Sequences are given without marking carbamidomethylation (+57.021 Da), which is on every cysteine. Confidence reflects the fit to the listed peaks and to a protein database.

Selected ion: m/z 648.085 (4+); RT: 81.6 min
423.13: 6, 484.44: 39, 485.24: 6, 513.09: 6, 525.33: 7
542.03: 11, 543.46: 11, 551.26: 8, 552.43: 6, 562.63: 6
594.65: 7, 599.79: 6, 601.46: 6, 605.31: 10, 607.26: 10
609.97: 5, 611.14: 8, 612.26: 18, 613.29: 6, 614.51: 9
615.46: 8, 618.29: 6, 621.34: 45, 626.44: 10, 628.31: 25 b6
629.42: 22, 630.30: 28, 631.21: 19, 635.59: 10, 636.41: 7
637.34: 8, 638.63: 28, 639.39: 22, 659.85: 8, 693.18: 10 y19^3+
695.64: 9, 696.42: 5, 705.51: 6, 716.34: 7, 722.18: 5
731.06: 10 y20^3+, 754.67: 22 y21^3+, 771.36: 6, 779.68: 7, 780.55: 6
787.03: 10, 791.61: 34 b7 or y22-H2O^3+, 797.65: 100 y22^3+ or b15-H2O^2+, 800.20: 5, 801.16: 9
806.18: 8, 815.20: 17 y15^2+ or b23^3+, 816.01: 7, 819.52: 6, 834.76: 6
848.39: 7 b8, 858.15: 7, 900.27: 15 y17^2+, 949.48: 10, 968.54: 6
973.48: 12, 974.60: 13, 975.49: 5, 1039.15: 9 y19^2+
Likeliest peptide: AQEAIDYGLADTILHSLDGSFKPK - 99%
PTMs: none | Calculated monoisotopic mass: 2588.3122 Da | Cleavages seen: 6 of 23 | Observed mass: 2588.311 Da | Order taken from the database: A1-E3, L9-K24

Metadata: Cleavage enzyme: trypsin. Fragmentation was carried out by CID. The fragment scans are low resolution (about ±0.5 m/z).